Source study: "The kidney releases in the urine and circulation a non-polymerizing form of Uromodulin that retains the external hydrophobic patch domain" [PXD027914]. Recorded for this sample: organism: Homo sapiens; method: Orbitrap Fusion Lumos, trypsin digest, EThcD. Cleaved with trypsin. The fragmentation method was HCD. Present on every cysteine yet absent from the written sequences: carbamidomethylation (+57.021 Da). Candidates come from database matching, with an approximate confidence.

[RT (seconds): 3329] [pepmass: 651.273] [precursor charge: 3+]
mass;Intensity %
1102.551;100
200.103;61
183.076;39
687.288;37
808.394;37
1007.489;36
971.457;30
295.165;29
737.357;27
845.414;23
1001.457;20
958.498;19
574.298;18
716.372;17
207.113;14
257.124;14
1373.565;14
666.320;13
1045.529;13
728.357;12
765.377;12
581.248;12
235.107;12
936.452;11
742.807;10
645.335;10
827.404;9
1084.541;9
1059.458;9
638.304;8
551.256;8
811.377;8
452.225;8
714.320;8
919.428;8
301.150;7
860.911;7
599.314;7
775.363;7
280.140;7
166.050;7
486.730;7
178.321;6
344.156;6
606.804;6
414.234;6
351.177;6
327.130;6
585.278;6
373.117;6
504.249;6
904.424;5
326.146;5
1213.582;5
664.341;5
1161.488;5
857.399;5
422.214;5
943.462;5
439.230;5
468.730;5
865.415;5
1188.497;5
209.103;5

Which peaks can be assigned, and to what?
452.225: y4
638.304: y5 +W
775.363: y6 +H
1001.457: y8 +PE
1161.488: y9 +C
581.248: y9²⁺
1373.565: y11 +PD
687.288: y11²⁺
235.107: b2 +FS
742.807: y12-NH3²⁺
207.113: a2

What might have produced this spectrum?
- FSDTQPDCPEHWGGYR [almost certain]
Probable co-eluting peptide: AQGSLEAAHAAYL, 2+, precursor 651.33. Ions: b2 200.103, b3 257.124, y2 295.165, b4 344.156, y5 574.298, y6 645.335, y7 716.372, b8 728.357, y8 845.414, b9 865.415, b10 936.452, y9 958.498, b11 1007.489, y10 1045.529, y11 1102.551